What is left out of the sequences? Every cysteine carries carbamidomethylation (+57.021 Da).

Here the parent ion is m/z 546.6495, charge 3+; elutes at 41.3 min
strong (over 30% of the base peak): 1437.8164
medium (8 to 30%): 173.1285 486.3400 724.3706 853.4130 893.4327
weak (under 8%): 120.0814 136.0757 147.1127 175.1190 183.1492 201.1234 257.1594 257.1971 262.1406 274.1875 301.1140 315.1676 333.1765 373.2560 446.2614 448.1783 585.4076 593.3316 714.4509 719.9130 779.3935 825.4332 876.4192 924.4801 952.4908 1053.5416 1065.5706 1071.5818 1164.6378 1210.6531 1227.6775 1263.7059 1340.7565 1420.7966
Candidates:
* SLPIRQNDEVLVVR (confidence 0.99)
Modified residues: none | Mass error: +0.4 ppm | Intensity explained: 76% | Bond coverage: 10 of 13 | Protein's organism: Candida albicans | Measured neutral mass: 1636.927 Da
Labelled peaks:
- 175.1190: y1 +R
- 274.1875: y2 +V
- 373.2560: y3 +V
- 486.3400: y4 +L
- 585.4076: y5 +V
- 714.4509: y6 +E
- 1071.5818: y9 +QND
- 1227.6775: y10 +R
- 1340.7565: y11 +I
- 1437.8164: y12 +P
- 201.1234: b2 +SL
- 1053.5416: b9
- 257.1594: y2-NH3
- 1210.6531: y10-NH3
- 1420.7966: y12-NH3
- 173.1285: a2
- 724.3706: internal-PIRQND

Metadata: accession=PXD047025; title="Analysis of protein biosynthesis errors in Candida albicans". The material is from Candida albicans. The digesting enzyme was trypsin. The data come from Q Exactive.